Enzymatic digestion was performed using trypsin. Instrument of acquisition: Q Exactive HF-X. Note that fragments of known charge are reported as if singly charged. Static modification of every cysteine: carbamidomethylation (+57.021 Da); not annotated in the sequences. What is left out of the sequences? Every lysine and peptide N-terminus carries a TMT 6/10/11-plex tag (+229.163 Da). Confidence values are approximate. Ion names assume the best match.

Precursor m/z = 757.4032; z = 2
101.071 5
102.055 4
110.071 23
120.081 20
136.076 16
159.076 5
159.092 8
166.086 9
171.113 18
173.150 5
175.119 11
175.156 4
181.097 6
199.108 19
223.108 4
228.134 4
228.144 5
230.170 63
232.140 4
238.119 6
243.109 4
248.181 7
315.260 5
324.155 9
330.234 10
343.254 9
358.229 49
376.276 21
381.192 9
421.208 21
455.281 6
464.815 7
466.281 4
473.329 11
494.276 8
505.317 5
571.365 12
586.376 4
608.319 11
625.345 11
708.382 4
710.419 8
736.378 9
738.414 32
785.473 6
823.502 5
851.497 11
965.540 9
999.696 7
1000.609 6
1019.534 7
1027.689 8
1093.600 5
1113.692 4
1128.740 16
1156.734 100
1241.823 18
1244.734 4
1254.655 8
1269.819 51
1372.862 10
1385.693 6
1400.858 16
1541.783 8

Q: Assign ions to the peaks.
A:
ion	m/z
y(1)	166.09
y(2)	223.11
y(3)	324.16
y(4)	421.21
b(1)	358.23
b(2)	455.28
b(4)	738.41
b(5)	851.50
b(6)	965.54
b(7)	1093.60
a(1)	330.23
a(4)	710.42
a(5)	823.50
int PPW	381.19
int PPWL	494.28
int PPWLN	608.32
int PPWLNQ	736.38
immonium Q	101.07
immonium F	120.08
immonium W	159.09
cleaved tag	230.17

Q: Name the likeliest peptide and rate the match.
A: QPPWLNQPTGF [very high]

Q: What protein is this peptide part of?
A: LIM domain only protein 7 (LMO7, Q8WWI1), residues 1524 to 1534.